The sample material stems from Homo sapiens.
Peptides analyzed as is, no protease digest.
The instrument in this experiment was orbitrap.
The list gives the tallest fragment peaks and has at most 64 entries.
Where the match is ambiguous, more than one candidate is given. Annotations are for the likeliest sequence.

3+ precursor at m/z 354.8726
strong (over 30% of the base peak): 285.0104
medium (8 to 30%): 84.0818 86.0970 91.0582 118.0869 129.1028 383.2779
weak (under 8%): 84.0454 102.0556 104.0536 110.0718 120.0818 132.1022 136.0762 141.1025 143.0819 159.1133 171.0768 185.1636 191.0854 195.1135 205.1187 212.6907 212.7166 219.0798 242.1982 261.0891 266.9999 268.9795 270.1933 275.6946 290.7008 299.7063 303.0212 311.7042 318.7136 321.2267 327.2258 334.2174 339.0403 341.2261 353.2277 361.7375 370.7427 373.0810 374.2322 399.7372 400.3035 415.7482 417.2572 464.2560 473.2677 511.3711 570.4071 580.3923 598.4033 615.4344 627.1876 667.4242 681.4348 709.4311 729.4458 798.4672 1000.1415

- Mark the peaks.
  86.0970 immonium L/I, 84.0818 immonium K-NH3, 383.2779 b3, 118.0869 y1, 104.0536 immonium M, 102.0556 immonium E, 270.1933 b2, 511.3711 b4, 290.7008 b5-H2O++, 84.0454 immonium E-H2O, 729.4458 b6, 205.1187 y2, 580.3923 b5-H2O, 299.7063 b5++, 464.2560 b8-H2O++, 570.4071 a5, 242.1982 a2, 473.2677 b8++, 598.4033 b5

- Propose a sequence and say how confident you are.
  #1 RLIKSMESV, firm

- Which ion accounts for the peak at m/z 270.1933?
  The annotation at m/z 270.1933 is b2, which stands for the first 2 residues (RL), charge 1+.

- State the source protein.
  DNA-directed RNA polymerase II subunit RPB1 (POLR2A, P24928), residues 863 to 871.

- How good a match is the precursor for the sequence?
  Error in ppm: +5.3 (calculated m/z 354.8707).

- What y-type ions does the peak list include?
  y1 and y2.